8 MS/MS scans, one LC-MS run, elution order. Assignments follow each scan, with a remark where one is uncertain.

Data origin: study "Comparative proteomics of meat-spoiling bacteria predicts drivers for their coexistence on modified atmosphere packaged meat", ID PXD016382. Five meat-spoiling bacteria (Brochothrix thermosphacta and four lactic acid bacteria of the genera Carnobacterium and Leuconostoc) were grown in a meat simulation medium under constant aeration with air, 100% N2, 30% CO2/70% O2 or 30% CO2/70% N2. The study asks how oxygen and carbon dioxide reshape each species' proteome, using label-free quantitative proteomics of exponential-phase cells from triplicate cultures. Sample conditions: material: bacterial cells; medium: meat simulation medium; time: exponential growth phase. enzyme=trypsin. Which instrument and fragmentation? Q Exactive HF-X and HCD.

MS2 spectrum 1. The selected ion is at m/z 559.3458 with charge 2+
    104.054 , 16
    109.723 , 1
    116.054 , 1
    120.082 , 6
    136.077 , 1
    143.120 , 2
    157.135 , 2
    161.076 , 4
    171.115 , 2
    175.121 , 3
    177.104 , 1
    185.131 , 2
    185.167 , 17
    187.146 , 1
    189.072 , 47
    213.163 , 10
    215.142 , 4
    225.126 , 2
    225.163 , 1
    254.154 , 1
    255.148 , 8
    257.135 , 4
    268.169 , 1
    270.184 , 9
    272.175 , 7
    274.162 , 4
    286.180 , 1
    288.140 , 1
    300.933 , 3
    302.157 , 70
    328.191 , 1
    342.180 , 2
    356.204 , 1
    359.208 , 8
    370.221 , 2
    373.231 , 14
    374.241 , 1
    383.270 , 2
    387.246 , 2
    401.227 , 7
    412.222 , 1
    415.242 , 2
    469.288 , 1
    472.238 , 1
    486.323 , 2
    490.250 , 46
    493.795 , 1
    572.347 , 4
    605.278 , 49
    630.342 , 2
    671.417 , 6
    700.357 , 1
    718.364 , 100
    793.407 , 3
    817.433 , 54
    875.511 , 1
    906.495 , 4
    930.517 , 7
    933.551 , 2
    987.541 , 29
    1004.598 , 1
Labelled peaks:
* 572.347 = y5
* 933.551 = y8 +TLF
* 185.131 = b2 +IA
* 286.180 = b3 +T
* 987.541 = y9-NH3
* 493.795 = y9-H2O²⁺
* 268.169 = b3-H2O
* 157.135 = a2
* 120.082 = F immonium
Top candidate: IATLFPQISK
How sure: fair, 65%
Other possibilities: something unlisted, speculative, 35%

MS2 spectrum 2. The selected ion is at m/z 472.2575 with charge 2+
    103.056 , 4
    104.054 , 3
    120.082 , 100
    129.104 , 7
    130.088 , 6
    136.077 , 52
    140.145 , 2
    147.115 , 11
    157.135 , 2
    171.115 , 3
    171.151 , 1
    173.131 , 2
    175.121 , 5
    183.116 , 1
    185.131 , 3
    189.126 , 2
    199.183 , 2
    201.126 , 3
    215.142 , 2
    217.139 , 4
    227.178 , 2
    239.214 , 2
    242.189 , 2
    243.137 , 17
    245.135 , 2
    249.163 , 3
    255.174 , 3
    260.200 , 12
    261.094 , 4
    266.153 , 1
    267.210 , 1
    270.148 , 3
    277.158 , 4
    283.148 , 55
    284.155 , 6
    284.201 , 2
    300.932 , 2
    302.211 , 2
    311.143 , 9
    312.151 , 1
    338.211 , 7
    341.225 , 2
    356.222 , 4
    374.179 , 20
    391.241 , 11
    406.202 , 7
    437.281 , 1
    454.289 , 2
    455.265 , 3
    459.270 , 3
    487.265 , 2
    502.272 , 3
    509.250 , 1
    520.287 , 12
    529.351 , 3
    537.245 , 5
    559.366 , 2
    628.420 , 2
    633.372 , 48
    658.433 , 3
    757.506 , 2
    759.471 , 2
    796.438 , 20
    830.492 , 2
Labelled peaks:
* 147.115 = y1 +K
* 260.200 = y2 +I
* 391.241 = y3 +M
* 520.287 = y4 +E
* 633.372 = y5 +L
* 796.438 = y6 +Y
* 311.143 = b2 +FY
* 129.104 = y1-H2O
* 130.088 = y1-NH3
* 242.189 = y2-H2O
* 502.272 = y4-H2O
* 283.148 = a2
* 215.142 = LE-CO internal
* 217.139 = MI-CO internal
* 243.137 = LE internal
* 245.135 = MI internal
* 249.163 = YL-CO internal
* 261.094 = EM internal
* 277.158 = YL internal
* 374.179 = LEM internal
* 406.202 = YLE internal
* 487.265 = LEMI internal
* 537.245 = YLEM internal
* 104.054 = M immonium
* 120.082 = F immonium
* 136.077 = Y immonium
Top candidate: FYLEMIK
How sure: firm, 99%
Mass error: +12.7 ppm; Bond coverage: 6 of 6; Source protein: Flp pilus assembly complex ATPase component TadA (tadA, A0A9Q3SUE4); Location: 169-175

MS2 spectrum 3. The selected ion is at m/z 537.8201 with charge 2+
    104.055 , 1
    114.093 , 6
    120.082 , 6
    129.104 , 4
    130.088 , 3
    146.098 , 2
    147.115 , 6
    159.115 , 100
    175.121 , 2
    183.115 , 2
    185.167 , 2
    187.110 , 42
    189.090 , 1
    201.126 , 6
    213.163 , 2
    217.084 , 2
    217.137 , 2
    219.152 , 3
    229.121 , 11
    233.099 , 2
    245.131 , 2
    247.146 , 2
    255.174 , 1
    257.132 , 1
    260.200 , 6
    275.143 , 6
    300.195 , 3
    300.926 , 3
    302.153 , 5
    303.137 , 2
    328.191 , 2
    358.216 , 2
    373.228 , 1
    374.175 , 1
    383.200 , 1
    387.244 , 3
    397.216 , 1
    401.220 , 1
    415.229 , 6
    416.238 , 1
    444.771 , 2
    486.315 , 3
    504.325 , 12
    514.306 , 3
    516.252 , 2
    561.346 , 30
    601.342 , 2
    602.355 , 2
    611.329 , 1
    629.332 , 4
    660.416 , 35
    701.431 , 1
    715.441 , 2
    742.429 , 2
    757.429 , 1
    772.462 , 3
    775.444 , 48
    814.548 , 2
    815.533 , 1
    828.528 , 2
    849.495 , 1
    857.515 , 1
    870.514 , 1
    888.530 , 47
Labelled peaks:
* 147.115 = y1 +K
* 260.200 = y2 +L
* 504.325 = y4 +PF
* 561.346 = y5 +G
* 660.416 = y6 +V
* 775.444 = y7 +D
* 888.530 = y8 +I
* 444.771 = y8²⁺
* 187.110 = b2 +SV
* 300.195 = b3 +I
* 415.229 = b4 +D
* 129.104 = y1-H2O
* 130.088 = y1-NH3
* 486.315 = y4-H2O
* 757.429 = y7-H2O
* 870.514 = y8-H2O
* 397.216 = b4-H2O
* 159.115 = a2
* 185.167 = VI-CO internal
* 201.126 = ID-CO internal
* 213.163 = VI internal
* 217.137 = PF-CO internal
* 229.121 = ID internal
* 245.131 = PF internal
* 302.153 = GPF internal
* 328.191 = VID internal
* 358.216 = PFL internal
* 401.220 = VGPF internal
* 120.082 = F immonium
Top candidate: SVIDVGPFLK
How sure: firm, 99%
Mass error: +12.6 ppm; Bond coverage: 7 of 9

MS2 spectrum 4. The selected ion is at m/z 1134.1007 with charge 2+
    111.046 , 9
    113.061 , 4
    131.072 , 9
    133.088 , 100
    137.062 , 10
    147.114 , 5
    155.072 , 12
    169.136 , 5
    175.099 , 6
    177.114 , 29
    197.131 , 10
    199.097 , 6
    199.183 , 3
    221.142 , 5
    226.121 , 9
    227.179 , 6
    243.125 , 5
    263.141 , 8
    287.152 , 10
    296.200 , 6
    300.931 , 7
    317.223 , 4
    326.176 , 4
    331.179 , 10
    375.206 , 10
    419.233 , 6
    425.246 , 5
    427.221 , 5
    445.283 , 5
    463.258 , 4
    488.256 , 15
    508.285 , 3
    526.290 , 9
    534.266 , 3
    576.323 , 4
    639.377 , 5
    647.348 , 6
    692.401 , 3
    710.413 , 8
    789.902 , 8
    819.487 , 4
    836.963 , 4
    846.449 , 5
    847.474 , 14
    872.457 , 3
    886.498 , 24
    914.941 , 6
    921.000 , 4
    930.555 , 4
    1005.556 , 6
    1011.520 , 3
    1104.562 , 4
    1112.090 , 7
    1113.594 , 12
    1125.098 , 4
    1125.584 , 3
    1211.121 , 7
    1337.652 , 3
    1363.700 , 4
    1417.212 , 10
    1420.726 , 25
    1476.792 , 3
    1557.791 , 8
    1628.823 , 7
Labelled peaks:
* 147.114 = y1 +K
* 317.223 = y3 +AV
* 445.283 = y4 +Q
* 576.323 = y5 +M
* 930.555 = y8 +IQL
* 1420.726 = y12
* 1557.791 = y13 +H
* 1628.823 = y14 +A
* 921.000 = y16²⁺ +VI
* 427.221 = b4
* 526.290 = b5 +V
* 639.377 = b6 +I
* 710.413 = b7 +A
* 847.474 = b8 +H
* 1337.652 = b12
* 789.902 = b14²⁺ +IQ
* 846.449 = b15²⁺ +L
* 1011.520 = b18²⁺ +MQA
* 508.285 = b5-H2O
* 692.401 = b7-H2O
* 819.487 = a8
* 1125.098 = precursor-H2O²⁺
* 1125.584 = precursor-NH3²⁺
* 326.176 = PLD internal
* 425.246 = PLDV internal
Top candidate: TPLDVIAHPDYDIQLMQAVK
How sure: firm, 99%
Mass error: +8.9 ppm; Bond coverage: 12 of 19

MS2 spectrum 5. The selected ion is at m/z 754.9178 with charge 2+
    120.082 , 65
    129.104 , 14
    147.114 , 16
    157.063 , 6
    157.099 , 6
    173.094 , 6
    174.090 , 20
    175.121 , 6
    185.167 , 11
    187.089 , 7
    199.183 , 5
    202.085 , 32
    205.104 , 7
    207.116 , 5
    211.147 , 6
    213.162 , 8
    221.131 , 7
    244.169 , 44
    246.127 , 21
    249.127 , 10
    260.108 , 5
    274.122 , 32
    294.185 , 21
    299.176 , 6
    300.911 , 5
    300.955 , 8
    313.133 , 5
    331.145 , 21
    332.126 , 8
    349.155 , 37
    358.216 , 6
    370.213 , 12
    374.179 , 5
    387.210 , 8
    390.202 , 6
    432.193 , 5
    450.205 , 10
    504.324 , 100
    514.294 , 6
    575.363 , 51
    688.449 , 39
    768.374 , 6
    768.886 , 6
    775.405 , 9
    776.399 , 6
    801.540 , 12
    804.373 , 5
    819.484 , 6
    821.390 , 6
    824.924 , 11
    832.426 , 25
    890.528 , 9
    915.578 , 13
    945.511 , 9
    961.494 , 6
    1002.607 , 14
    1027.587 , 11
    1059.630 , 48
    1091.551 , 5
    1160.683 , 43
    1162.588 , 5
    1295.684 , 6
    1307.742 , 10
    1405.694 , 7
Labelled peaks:
* 147.114 = y1 +K
* 294.185 = y2 +F
* 504.324 = y4 +PL
* 575.363 = y5 +A
* 688.449 = y6 +I
* 801.540 = y7 +I
* 915.578 = y8 +N
* 1002.607 = y9 +S
* 1059.630 = y10 +G
* 1160.683 = y11 +T
* 1307.742 = y12 +F
* 202.085 = b2 +NS
* 349.155 = b3 +F
* 450.205 = b4 +T
* 821.390 = b8
* 129.104 = y1-H2O
* 331.145 = b3-H2O
* 332.126 = b3-NH3
* 432.193 = b4-H2O
* 174.090 = a2
* 211.147 = PL internal
* 221.131 = FT-CO internal
* 249.127 = FT internal
* 358.216 = PLF internal
* 120.082 = F immonium
Top candidate: NSFTGSNIIAPLFK
How sure: firm, 99%
Mass error: +11.6 ppm; Bond coverage: 11 of 13; Source protein: Glycosyltransferase (C122C_0975, A0A9Q3XUG3); Location: 84-97

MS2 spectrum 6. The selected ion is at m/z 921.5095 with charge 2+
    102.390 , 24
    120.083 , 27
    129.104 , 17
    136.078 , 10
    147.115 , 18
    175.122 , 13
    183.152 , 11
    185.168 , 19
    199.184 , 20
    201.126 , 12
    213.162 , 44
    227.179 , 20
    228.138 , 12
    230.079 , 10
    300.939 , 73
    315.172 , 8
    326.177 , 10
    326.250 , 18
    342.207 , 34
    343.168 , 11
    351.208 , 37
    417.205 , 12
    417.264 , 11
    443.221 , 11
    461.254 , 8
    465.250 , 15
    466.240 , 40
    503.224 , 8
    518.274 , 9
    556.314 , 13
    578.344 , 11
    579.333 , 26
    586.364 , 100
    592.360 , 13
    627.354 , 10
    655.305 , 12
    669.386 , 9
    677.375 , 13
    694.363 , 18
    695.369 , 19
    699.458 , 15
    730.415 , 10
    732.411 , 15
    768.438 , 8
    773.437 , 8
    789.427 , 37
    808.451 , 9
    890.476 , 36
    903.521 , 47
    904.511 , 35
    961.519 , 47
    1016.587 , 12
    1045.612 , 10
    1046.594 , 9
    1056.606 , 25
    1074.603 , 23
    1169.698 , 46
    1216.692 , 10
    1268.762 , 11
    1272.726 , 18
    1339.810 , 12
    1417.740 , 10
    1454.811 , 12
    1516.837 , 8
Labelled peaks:
* 147.115 = y1 +K
* 586.364 = y5
* 699.458 = y6 +L
* 1056.606 = y9 +DEL
* 1169.698 = y10 +I
* 1268.762 = y11 +V
* 1339.810 = y12 +A
* 1454.811 = y13 +D
* 503.224 = b6
* 129.104 = y1-H2O
* 655.305 = b8-H2O
Top candidate: AGTGTDAVIDELLPQLTK
How sure: good, 90%
Mass error: +14.2 ppm; Bond coverage: 8 of 17; Source protein: 6-phosphogluconate dehydrogenase, decarboxylating (gndA, A0A9Q3SYH7); Location: 76-93

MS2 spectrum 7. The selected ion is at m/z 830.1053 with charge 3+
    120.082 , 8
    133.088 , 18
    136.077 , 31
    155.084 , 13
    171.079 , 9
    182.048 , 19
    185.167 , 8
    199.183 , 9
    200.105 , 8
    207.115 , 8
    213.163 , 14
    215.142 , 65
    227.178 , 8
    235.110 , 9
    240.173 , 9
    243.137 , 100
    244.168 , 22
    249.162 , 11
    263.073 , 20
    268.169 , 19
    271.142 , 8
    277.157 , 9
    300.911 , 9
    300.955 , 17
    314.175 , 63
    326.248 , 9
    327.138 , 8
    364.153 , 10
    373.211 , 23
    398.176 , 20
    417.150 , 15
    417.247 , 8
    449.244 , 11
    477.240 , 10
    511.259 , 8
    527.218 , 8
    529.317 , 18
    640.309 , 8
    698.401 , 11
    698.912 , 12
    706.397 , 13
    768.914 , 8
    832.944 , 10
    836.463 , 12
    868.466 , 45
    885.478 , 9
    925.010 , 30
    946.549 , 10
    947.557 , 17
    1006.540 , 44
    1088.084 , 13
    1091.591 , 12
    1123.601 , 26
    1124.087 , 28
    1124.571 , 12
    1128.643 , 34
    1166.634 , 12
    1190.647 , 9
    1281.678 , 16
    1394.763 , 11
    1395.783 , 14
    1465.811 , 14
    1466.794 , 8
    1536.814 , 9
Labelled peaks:
* 373.211 = y3 +PEK
* 529.317 = y4 +R
* 1166.634 = y9
* 1281.678 = y10 +D
* 1394.763 = y11 +L
* 1465.811 = y12 +A
* 1536.814 = y13 +A
* 768.914 = y13²⁺
* 832.944 = y14²⁺ +Q
* 868.466 = y15²⁺ +A
* 925.010 = y16²⁺ +I
* 1006.540 = y17²⁺ +Y
* 1088.084 = y18²⁺ +Y
* 1123.601 = y19²⁺ +A
* 243.137 = b2 +IE
* 314.175 = b3 +A
* 477.240 = b4 +Y
* 640.309 = b5 +Y
* 885.478 = y7-NH3
* 836.463 = y15-CH4SO²⁺
* 1091.591 = y19-CH4SO²⁺
* 1190.647 = b11-NH3
* 215.142 = a2
* 449.244 = a4
* 199.183 = IL-CO internal
* 200.105 = AQ internal
* 207.115 = AY-CO internal
* 227.178 = IL internal
* 235.110 = AY internal
* 249.162 = YI-CO internal
* 271.142 = AQA internal
* 277.157 = YI internal
* 327.138 = YY internal
* 364.153 = EAY internal
* 398.176 = AYY internal
* 511.259 = AYYI internal
* 527.218 = EAYY internal
* 136.077 = Y immonium
Top candidate: IEAYYIAQAALDYTM(ox)ILRPEK
How sure: firm, 99%
Mass error: +8.9 ppm; Bond coverage: 13 of 20

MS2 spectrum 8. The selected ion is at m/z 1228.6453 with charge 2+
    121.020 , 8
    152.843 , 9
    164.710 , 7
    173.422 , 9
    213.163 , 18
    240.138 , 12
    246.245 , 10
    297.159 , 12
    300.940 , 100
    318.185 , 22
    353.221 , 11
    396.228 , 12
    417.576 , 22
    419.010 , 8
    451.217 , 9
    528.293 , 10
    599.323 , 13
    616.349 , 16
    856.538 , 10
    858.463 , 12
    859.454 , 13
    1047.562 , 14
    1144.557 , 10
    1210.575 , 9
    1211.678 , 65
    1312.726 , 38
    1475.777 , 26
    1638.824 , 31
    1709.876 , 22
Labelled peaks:
* 856.538 = y7
* 1211.678 = y10 +PEE
* 1312.726 = y11 +T
* 1475.777 = y12 +Y
* 1638.824 = y13 +Y
* 1709.876 = y14 +A
* 318.185 = b3 +FGI
* 616.349 = b6 +INA
* 1144.557 = b10
* 528.293 = b5-NH3
* 599.323 = b6-NH3
* 213.163 = IV internal
Top candidate: FGIINAMAYYTPEELQEIVVR
How sure: good, 90%
Mass error: +12.3 ppm; Bond coverage: 8 of 20